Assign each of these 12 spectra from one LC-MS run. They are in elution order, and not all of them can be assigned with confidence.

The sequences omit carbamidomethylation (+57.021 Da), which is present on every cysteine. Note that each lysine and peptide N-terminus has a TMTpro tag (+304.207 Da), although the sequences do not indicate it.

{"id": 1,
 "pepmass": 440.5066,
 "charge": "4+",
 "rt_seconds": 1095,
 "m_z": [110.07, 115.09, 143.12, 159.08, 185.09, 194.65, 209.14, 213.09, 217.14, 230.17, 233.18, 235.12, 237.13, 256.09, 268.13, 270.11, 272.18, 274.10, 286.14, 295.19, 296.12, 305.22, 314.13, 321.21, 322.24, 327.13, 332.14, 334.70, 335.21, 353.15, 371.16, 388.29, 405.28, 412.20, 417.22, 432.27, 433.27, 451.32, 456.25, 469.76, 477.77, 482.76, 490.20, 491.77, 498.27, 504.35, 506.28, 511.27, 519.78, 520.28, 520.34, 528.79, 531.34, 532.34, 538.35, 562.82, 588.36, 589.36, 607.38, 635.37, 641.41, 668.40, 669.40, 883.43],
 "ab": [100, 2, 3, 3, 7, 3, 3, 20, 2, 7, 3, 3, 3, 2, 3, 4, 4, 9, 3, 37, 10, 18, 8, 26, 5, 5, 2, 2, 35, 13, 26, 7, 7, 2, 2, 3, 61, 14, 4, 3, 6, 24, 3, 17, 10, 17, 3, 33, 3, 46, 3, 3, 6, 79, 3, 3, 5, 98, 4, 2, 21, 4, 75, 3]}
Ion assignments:
451.32 → y1
538.35 → y2
607.38 → y3
433.27 → b1
532.34 → b2
669.40 → b3
335.21 → b3²⁺
491.77 → b6²⁺
520.28 → b7²⁺
520.34 → y2-H2O
589.36 → y3-H2O
295.19 → y3-H2O²⁺
482.76 → b6-H2O²⁺
511.27 → b7-H2O²⁺
405.28 → a1
504.35 → a2
641.41 → a3
159.08 → int. TG
185.09 → int. PD-CO
209.14 → int. VH-CO
213.09 → int. PD
235.12 → int. HP
237.13 → int. VH
256.09 → int. DTG-H2O
274.10 → int. DTG
296.12 → int. PDT-H2O
314.13 → int. PDT
371.16 → int. PDTG
110.07 → Imm-H
305.22 → whole tag
Ranking:
#1 QVHPDTGIS[-18.0106]SK (0.40)
#2 QVHPDT[-18.0106]GISSK (0.30)
#3 QVHPD[-18.0106]TGISSK (0.15)
#4 QVHPDTGISS[-18.0106]K (0.05)
The peaks do not settle the modification site.

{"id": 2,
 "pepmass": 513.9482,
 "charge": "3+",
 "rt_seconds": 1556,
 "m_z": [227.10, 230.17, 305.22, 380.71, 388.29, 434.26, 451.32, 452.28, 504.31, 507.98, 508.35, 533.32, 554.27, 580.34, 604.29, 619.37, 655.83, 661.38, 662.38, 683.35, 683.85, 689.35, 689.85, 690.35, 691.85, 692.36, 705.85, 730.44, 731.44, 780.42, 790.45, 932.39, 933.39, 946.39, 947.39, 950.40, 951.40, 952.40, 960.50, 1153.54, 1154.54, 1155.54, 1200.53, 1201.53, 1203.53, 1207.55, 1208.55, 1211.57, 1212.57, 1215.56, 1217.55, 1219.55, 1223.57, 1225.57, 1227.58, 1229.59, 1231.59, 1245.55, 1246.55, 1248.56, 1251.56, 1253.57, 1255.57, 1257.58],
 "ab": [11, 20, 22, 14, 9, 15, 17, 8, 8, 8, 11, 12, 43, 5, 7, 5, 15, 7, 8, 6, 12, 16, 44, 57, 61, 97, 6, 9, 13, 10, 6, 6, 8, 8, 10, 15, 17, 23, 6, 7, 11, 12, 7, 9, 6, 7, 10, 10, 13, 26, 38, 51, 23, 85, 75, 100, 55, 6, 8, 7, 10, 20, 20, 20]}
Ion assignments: none made
Ranking: not identified

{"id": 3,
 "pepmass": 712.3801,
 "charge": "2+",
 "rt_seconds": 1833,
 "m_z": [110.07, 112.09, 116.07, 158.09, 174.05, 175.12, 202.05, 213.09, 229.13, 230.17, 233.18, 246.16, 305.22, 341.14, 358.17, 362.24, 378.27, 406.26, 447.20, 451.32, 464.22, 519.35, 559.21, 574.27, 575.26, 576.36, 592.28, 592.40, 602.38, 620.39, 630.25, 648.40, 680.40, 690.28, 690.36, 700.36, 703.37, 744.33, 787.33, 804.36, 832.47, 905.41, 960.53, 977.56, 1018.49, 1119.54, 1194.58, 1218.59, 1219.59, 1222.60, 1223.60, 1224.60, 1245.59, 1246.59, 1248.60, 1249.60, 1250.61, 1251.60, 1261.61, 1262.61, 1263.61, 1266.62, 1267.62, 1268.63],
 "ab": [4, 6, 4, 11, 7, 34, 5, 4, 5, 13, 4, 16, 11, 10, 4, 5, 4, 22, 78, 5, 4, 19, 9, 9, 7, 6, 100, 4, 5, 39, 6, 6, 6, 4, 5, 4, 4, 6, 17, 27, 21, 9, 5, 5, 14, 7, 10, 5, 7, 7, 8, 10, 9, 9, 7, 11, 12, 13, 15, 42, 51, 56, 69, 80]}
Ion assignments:
175.12 → y1
246.16 → y2
464.22 → y3
592.28 → y4
804.36 → y6
905.41 → y7
1018.49 → y8
406.26 → b1
519.35 → b2
620.39 → b3
832.47 → b5
960.53 → b6
158.09 → y1-NH3
229.13 → y2-NH3
447.20 → y3-NH3
574.27 → y4-H2O
575.26 → y4-NH3
690.28 → y5-NH3
787.33 → y6-NH3
602.38 → b3-H2O
378.27 → a1
592.40 → a3
703.37 → prec-H2O²⁺
213.09 → int. PD
341.14 → int. PDQ
559.21 → int. PDQW[+31.9898]
630.25 → int. PDQW[+31.9898]A
112.09 → Imm-R-NH3
305.22 → whole tag
Ranking:
#1 TLTPDQW[+31.9898]AR (0.90)
Mods: dioxidation on W7
Mass error: +2.0 ppm
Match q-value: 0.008

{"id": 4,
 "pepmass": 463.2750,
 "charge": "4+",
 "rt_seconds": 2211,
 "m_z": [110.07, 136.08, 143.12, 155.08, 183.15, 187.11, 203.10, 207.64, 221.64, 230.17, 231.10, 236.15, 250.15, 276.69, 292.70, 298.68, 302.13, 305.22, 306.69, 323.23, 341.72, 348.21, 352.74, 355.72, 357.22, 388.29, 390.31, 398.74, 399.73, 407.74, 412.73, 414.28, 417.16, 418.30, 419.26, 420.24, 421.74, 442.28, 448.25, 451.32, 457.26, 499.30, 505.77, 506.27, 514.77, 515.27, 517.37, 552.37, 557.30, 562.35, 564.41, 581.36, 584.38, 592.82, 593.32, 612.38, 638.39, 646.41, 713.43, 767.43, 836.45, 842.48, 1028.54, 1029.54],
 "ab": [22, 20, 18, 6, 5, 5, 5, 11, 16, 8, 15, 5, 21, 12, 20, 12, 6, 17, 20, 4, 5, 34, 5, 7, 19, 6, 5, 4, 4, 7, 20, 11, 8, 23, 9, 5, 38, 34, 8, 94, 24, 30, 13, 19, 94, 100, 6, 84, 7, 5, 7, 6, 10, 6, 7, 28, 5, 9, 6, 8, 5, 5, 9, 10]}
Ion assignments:
451.32 → y1
552.37 → y2
276.69 → y2²⁺
442.28 → b1
221.64 → b1²⁺
499.30 → b2
250.15 → b2²⁺
612.38 → b3
306.69 → b3²⁺
713.43 → b4
357.22 → b4²⁺
842.48 → b5
421.74 → b5²⁺
457.26 → b6²⁺
1028.54 → b7
514.77 → b7²⁺
592.82 → b9²⁺
352.74 → y4-H2O²⁺
348.21 → b4-H2O²⁺
412.73 → b5-H2O²⁺
448.25 → b6-H2O²⁺
505.77 → b7-H2O²⁺
414.28 → a1
584.38 → a3
203.10 → int. TE-CO
231.10 → int. TE
302.13 → int. TEA
417.16 → int. TEAD
110.07 → Imm-H
305.22 → whole tag
506.27 → b7-H2O²⁺ 13C
515.27 → b7²⁺ 13C
593.32 → b9²⁺ 13C
1029.54 → b7 13C
Ranking:
#1 HGLTEADVGITK as its M+1 isotope (0.99)
Mods: only the fixed ones
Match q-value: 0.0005

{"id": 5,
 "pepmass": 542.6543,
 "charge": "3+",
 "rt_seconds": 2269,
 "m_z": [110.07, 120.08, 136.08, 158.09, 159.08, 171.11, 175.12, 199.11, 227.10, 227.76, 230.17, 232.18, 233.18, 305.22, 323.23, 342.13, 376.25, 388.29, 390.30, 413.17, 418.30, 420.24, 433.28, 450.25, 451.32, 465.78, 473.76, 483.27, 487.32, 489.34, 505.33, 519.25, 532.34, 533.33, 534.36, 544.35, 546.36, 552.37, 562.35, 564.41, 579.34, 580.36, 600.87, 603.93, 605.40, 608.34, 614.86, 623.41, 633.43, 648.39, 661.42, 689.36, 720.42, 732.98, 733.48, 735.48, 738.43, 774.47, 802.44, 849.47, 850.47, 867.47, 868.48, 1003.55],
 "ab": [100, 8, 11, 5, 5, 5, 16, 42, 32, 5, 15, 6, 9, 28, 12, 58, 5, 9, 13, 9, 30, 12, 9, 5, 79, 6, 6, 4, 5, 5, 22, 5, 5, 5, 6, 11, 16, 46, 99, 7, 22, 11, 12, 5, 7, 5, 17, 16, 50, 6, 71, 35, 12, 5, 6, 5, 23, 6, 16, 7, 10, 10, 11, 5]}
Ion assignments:
451.32 → y1
552.37 → y2
623.41 → y3
738.43 → y4
867.47 → y5
418.30 → b1
505.33 → b2
562.35 → b3
661.42 → b4
605.40 → y3-H2O
720.42 → y4-H2O
849.47 → y5-H2O
473.76 → y6-H2O²⁺
487.32 → b2-H2O
544.35 → b3-H2O
390.30 → a1
534.36 → a3
633.43 → a4
199.11 → int. PE-CO
227.10 → int. PE
342.13 → int. PED
413.17 → int. PEDA
305.22 → whole tag
850.47 → y5-H2O 13C
868.48 → y5 13C
Ranking:
#1 LSGVPEDATK as its M+1 isotope (0.99)
Mods: only the fixed ones
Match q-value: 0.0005

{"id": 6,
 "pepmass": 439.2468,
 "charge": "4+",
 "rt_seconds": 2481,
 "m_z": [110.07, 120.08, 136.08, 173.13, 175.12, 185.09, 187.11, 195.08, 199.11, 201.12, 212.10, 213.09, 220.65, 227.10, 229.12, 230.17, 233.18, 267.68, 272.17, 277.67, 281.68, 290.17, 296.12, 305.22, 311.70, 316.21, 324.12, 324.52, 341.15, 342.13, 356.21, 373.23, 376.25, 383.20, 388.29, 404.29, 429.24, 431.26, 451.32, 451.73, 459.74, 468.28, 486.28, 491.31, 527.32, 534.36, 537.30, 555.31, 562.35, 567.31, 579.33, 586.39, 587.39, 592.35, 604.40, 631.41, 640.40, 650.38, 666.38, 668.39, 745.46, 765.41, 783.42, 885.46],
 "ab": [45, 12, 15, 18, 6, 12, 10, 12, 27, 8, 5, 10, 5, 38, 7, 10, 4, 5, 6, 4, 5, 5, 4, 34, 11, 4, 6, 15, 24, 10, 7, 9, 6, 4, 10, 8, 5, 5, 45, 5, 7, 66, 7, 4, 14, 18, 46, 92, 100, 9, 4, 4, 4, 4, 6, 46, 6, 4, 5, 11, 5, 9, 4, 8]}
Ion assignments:
451.32 → y1
534.36 → y2
267.68 → y2²⁺
631.41 → y3
316.21 → y3²⁺
745.46 → y4
373.23 → y4²⁺
486.28 → y6²⁺
468.28 → b1
555.31 → b2
668.39 → b3
783.42 → b4
429.24 → y5-NH3²⁺
537.30 → b2-H2O
650.38 → b3-H2O
765.41 → b4-H2O
527.32 → a2
640.40 → a3
173.13 → int. SL-CO
185.09 → int. DP-CO
199.11 → int. PE-CO
201.12 → int. SL
212.10 → int. NP
213.09 → int. DP
227.10 → int. PE
229.12 → int. LD
324.12 → int. DPE-H2O
341.15 → int. PEN
342.13 → int. DPE
136.08 → Imm-Y
305.22 → whole tag
Ranking:
#1 YSLDPENPT[-18.0106]K (0.90)
Mods: dehydration on T9
Mass error: +2.1 ppm
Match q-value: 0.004

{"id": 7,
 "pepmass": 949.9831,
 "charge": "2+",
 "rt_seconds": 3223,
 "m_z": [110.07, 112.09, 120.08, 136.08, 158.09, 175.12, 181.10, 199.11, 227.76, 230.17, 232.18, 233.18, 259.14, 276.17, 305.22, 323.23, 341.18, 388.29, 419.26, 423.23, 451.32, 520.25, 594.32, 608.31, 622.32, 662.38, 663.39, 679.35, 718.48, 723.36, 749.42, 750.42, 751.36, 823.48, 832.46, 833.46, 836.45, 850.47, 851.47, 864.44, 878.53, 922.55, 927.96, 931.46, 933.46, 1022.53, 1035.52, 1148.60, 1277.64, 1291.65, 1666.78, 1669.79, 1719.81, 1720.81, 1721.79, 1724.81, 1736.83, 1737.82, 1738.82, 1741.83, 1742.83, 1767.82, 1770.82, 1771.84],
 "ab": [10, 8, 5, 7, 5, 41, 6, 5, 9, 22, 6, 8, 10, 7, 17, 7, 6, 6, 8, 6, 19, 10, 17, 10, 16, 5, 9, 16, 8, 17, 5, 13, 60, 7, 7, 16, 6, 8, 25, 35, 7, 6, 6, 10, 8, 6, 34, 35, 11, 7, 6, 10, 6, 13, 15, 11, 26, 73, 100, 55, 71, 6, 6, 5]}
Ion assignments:
175.12 → y1
276.17 → y2
423.23 → y3
608.31 → y5
679.35 → y6
1035.52 → y10
1148.60 → y11
1277.64 → y12
622.32 → b3
751.36 → b4
864.44 → b5
1291.65 → b10
158.09 → y1-NH3
259.14 → y2-NH3
520.25 → y4-NH3
931.46 → y9-NH3
933.46 → b6-H2O
594.32 → a3
723.36 → a4
836.45 → a5
341.18 → int. PTAA
112.09 → Imm-R-NH3
120.08 → Imm-F
136.08 → Imm-Y
305.22 → whole tag
Ranking:
#1 N[-17.0265]GYELSPTAAANFTR (0.40)

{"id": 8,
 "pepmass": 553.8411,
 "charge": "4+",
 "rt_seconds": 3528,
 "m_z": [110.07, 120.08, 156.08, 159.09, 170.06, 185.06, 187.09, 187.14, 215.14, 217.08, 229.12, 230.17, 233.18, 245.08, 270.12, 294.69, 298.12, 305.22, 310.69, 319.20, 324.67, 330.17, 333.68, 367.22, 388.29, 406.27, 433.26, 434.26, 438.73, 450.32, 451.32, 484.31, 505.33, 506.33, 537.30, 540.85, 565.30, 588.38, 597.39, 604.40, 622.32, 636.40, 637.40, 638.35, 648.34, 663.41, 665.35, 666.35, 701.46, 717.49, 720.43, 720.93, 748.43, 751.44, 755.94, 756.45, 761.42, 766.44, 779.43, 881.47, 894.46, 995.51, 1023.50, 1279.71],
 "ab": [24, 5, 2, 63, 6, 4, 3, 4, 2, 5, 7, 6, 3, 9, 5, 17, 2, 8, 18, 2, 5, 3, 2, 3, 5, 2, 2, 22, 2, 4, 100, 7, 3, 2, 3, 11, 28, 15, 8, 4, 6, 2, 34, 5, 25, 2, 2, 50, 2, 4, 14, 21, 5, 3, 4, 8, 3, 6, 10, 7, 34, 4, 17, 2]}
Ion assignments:
451.32 → y1
588.38 → y2
294.69 → y2²⁺
701.46 → y3
484.31 → b3²⁺
540.85 → b4²⁺
597.39 → b5²⁺
720.43 → b7²⁺
755.94 → b8²⁺
110.07 → Imm-H
305.22 → whole tag
720.93 → b7²⁺ 13C
756.45 → b8²⁺ 13C
Ranking:
#1 KTELIMDAIHK as its M+1 isotope (0.99)
Mods: only the fixed ones
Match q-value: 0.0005

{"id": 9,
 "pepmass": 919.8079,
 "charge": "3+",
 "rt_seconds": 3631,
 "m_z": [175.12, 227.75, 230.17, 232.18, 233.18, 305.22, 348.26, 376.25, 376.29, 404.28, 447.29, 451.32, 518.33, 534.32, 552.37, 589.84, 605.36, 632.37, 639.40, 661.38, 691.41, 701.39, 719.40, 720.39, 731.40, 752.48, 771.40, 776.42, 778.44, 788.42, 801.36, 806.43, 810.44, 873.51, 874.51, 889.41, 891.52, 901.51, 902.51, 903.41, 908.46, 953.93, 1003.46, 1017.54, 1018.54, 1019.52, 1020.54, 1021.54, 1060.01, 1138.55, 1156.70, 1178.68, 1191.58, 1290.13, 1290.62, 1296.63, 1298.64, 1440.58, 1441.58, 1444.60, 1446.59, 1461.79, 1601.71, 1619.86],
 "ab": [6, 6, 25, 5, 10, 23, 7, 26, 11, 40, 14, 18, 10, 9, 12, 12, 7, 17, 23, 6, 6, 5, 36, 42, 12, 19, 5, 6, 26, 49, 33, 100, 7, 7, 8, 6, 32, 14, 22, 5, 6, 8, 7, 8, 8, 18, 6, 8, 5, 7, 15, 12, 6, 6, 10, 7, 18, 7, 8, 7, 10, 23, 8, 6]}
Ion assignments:
451.32 → y1
552.37 → y2
639.40 → y3
752.48 → y4
1156.70 → y8
1461.79 → y11
731.40 → y11²⁺
1619.86 → y13
810.44 → y13²⁺
1019.52 → y17²⁺
1191.58 → y21²⁺
376.25 → b1
447.29 → b2
534.32 → b3
605.36 → b4
720.39 → b5
908.46 → b7
1138.55 → b9
1296.63 → b11
1601.71 → b14
348.26 → a1
305.22 → whole tag
Ranking:
#1 AASADSTTEGTPADGFTVLSTK and a sodium ion in place of a proton (+21.982 Da), position not fixed by the fragments (0.90)

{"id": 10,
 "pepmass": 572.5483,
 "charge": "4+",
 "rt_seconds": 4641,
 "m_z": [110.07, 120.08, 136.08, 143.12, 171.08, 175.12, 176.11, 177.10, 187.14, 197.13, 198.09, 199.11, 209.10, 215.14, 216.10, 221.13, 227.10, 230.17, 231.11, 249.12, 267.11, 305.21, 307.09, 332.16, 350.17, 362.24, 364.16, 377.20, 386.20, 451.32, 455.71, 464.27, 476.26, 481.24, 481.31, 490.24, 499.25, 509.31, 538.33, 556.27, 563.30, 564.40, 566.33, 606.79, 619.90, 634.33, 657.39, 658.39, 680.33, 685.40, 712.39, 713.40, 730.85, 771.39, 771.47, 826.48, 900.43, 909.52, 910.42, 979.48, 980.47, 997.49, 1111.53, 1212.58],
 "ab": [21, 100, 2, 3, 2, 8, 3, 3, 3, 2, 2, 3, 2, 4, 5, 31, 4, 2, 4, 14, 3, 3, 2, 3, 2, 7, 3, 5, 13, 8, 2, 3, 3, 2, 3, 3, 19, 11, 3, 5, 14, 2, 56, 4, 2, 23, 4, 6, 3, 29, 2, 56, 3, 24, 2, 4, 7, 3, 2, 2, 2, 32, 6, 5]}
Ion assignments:
175.12 → y1
377.20 → y3
476.26 → y4
563.30 → y5
634.33 → y6
771.39 → y7
386.20 → y7²⁺
900.43 → y8
997.49 → y9
499.25 → y9²⁺
1111.53 → y10
556.27 → y10²⁺
1212.58 → y11
606.79 → y11²⁺
680.33 → y12²⁺
730.85 → y13²⁺
362.24 → b1
509.31 → b2
566.33 → b3
713.40 → b4
826.48 → b5
979.48 → y9-H2O
980.47 → y9-NH3
490.24 → y9-H2O²⁺
909.52 → b6-H2O
481.31 → a2
538.33 → a3
685.40 → a4
187.14 → int. IT-CO
197.13 → int. IT-H2O
198.09 → int. TN-H2O
199.11 → int. PE-CO
209.10 → int. HA
215.14 → int. IT
216.10 → int. TN
221.13 → int. TF-CO
227.10 → int. PE
231.11 → int. TF-H2O
249.12 → int. TF
267.11 → int. EH
332.16 → int. TFT-H2O
350.17 → int. TFT
364.16 → int. PEH
110.07 → Imm-H
120.08 → Imm-F
305.21 → whole tag
Ranking:
#1 GFGFITFTNPEHASVAMR as its M+1 isotope (0.99)
Mods: only the fixed ones
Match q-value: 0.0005

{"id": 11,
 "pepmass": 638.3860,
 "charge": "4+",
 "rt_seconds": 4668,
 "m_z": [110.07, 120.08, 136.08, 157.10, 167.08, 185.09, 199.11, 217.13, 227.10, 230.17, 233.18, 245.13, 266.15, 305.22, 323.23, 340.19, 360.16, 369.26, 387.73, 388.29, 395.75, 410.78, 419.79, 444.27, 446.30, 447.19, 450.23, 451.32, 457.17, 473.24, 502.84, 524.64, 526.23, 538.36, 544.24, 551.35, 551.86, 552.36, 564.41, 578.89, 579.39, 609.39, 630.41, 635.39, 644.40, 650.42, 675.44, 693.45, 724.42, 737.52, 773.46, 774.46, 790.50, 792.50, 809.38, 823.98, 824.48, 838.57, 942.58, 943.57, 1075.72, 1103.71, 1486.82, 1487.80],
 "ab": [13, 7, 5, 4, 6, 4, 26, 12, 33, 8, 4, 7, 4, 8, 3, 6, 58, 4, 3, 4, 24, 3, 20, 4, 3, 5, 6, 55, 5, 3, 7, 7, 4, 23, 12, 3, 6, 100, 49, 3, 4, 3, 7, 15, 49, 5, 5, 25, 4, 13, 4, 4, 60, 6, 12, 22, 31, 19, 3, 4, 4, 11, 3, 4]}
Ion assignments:
451.32 → y1
564.41 → y2
693.45 → y3
790.50 → y4
395.75 → y4²⁺
737.52 → b1
369.26 → b1²⁺
838.57 → b2
419.79 → b2²⁺
1103.71 → b5
552.36 → b5²⁺
644.40 → b7²⁺
823.98 → b10²⁺
675.44 → y3-H2O
410.78 → b2-H2O²⁺
635.39 → b7-H2O²⁺
1075.72 → a5
157.10 → int. PS-CO
167.08 → int. PS-H2O
185.09 → int. PS
199.11 → int. TP
217.13 → int. PF-CO
227.10 → int. PE
245.13 → int. PF
266.15 → int. PPA
340.19 → int. LPE
360.16 → int. PFD
447.19 → int. SPFD
450.23 → int. PPAPS
473.24 → int. PFDL
544.24 → int. PSPFD
120.08 → Imm-F
305.22 → whole tag
824.48 → b10²⁺ 13C
Ranking:
#1 KTPPAPSPFDLPELK as its M+1 isotope (0.99)
Mods: only the fixed ones
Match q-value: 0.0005

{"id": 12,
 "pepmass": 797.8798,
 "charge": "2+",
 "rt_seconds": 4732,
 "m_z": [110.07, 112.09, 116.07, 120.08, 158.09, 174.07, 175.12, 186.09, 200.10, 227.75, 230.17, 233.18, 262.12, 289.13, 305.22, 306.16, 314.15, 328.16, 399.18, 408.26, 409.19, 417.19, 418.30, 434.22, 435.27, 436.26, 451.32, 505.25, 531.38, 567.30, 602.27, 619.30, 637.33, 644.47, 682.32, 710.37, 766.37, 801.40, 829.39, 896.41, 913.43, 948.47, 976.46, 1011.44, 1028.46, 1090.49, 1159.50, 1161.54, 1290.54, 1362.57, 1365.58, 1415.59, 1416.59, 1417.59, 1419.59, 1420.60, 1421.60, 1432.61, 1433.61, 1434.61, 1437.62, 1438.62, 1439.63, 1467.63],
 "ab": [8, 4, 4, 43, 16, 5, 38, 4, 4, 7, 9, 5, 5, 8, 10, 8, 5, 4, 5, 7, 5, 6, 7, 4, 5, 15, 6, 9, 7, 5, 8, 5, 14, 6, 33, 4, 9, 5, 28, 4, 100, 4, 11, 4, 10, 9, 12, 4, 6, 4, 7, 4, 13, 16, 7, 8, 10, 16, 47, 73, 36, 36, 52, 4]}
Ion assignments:
175.12 → y1
306.16 → y2
434.22 → y3
505.25 → y4
619.30 → y5
766.37 → y6
913.43 → y7
1028.46 → y8
1159.50 → y9
436.26 → b1
567.30 → b2
682.32 → b3
829.39 → b4
976.46 → b5
1090.49 → b6
1161.54 → b7
158.09 → y1-NH3
289.13 → y2-NH3
417.19 → y3-NH3
602.27 → y5-NH3
896.41 → y7-NH3
1011.44 → y8-NH3
408.26 → a1
801.40 → a4
186.09 → int. NA
200.10 → int. AQ
262.12 → int. FN
314.15 → int. NAQ
409.19 → int. FFN
112.09 → Imm-R-NH3
120.08 → Imm-F
305.22 → whole tag
Ranking:
#1 MMDFFNAQMR (0.99)
Mods: only the fixed ones
Mass error: +1.5 ppm
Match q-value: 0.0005
Specificity: one end was not made by the enzyme

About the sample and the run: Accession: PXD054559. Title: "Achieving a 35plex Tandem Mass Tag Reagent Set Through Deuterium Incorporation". Organism of origin: Homo sapiens. Recorded for this sample: material: cells. Proteolytic enzyme: trypsin. Fragmentation used: HCD.